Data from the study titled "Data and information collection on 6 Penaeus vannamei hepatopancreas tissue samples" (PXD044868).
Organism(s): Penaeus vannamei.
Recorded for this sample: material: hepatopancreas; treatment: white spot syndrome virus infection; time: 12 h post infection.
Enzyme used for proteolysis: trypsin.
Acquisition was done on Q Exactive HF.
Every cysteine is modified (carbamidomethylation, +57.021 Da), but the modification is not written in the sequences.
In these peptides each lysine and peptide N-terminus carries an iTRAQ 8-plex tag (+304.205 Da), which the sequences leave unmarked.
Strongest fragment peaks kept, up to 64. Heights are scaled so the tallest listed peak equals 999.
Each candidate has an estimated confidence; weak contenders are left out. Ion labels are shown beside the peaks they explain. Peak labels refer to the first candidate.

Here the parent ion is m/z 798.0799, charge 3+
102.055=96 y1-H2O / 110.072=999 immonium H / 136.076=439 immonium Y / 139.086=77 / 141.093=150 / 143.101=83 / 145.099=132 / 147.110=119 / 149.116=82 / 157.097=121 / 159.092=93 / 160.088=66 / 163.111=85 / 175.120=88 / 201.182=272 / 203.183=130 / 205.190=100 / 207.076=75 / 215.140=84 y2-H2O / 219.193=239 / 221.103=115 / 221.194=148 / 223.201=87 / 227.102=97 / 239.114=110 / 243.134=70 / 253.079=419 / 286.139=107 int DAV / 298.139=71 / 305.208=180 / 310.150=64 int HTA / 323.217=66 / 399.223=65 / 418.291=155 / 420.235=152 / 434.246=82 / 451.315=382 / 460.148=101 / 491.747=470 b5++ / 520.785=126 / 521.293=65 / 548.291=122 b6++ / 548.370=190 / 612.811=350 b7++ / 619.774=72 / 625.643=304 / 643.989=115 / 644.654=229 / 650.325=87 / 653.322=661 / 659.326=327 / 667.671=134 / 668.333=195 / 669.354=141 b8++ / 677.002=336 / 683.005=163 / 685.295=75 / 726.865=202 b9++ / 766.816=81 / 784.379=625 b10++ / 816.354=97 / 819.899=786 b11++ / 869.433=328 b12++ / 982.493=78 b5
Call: RYNEDLELDDAVHTAILT
Confidence: likely, 75%
Not ruled out: nothing close